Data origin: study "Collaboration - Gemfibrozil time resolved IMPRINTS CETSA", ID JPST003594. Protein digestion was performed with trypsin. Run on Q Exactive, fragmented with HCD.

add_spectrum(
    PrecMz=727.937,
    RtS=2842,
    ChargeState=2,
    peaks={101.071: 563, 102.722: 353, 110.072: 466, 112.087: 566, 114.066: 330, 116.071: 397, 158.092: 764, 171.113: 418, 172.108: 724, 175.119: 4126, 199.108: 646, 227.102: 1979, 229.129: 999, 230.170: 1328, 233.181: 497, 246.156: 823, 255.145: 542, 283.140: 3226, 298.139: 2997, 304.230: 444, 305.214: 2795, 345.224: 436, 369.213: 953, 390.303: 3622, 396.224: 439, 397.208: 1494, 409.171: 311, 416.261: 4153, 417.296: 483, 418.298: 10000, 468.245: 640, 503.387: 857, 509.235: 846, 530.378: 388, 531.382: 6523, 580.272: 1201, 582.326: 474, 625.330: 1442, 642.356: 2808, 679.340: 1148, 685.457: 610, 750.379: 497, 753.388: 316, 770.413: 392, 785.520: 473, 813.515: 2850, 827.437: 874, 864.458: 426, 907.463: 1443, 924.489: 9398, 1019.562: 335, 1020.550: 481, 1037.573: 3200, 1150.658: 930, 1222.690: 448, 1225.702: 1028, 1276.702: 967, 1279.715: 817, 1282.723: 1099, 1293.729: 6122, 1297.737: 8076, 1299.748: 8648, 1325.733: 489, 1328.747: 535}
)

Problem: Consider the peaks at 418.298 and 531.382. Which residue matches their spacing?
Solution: That is a gap of 113.084, so it matches leucine or isoleucine (L/I) (residue mass 113.084).

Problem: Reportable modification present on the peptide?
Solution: Yes - a TMTpro tag on the N-terminus.

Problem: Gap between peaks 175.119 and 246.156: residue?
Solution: The step is 71.037; alanine (A) has residue mass 71.037 and matches it.

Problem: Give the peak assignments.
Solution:
immonium Q	101.071
immonium R-NH3	112.087
y1-NH3	158.092
int AV	171.113
y1	175.119
int PE-CO	199.108
int PE	227.102
y2-NH3	229.129
y2	246.156
int PGQ	283.140
int PEA	298.139
tag ion	305.214
y3	345.224
a1	390.303
int LPGQ	396.224
int PEAV	397.208
y4	416.261
b1	418.298
int PEAVA	468.245
a2	503.387
int PGQPE	509.235
b2	531.382
int PGQPEA	580.272
y6-NH3	625.330
y6	642.356
b4	685.457
y7-NH3	753.388
y7	770.413
a5	785.520
b5	813.515
y8	827.437
y9-NH3	907.463
y9	924.489
y10-H2O	1019.562
y10-NH3	1020.550
y10	1037.573

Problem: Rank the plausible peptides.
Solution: [TMTpro]-LLPGQPEAVAR (prob. 99%)

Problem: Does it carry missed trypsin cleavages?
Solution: There are none.